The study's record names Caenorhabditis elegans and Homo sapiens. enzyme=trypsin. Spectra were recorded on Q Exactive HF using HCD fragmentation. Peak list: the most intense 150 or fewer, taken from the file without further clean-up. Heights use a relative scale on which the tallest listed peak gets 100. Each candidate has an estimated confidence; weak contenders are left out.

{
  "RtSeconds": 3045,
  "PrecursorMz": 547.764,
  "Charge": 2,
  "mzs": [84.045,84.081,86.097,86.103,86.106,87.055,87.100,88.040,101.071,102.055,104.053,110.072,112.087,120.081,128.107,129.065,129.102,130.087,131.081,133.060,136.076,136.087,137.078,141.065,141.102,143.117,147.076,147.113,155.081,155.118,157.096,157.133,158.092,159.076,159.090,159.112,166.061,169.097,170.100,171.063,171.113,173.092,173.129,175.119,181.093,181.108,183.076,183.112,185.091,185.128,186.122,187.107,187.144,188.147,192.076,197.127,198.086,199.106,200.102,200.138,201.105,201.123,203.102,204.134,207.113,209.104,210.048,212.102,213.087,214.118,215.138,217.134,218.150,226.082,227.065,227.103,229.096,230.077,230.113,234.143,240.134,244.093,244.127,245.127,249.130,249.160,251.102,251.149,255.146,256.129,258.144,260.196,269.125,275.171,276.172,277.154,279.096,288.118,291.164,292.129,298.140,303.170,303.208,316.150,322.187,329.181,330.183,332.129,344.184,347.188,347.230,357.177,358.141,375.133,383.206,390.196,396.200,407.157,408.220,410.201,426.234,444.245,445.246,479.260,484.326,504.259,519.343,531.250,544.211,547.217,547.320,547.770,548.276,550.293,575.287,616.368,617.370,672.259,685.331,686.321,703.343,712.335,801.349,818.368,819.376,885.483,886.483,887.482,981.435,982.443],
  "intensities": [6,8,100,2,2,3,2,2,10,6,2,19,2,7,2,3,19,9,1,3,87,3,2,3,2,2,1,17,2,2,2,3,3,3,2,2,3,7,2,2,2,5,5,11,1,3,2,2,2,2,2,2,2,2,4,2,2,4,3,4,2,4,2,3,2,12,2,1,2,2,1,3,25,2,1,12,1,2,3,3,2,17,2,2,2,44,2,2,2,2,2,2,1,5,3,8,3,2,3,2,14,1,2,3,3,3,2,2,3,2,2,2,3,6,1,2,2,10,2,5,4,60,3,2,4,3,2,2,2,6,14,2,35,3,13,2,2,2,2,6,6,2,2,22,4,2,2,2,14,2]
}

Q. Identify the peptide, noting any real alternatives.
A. IYDQMPEAK
Confidence in the match: 99%

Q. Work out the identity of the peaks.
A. 147.113 (y1), 218.150 (y2), 347.188 (y3), 444.245 (y4), 575.287 (y5), 703.343 (y6), 818.368 (y7), 981.435 (y8), 277.154 (b2), 129.102 (y1-H2O), 130.087 (y1-NH3), 200.138 (y2-H2O), 201.123 (y2-NH3), 329.181 (y3-H2O), 426.234 (y4-H2O), 685.331 (y6-H2O), 686.321 (y6-NH3), 801.349 (y7-NH3), 249.160 (a2), 199.106 (int. PE-CO), 227.103 (int. PE), 244.093 (int. DQ), 251.102 (int. YD-CO), 279.096 (int. YD), 298.140 (int. PEA), 358.141 (int. MPE), 375.133 (int. DQM), 407.157 (int. YDQ), 84.045 (imm(E-H2O)), 84.081 (imm(K-NH3)), 86.097 (imm(L/I)), 88.040 (imm(D)), 101.071 (imm(Q)), 102.055 (imm(E)), 104.053 (imm(M)), 136.076 (imm(Y)), 137.078 (imm(Y) iso1), 445.246 (y4 iso1), 819.376 (y7 iso1), 982.443 (y8 iso1)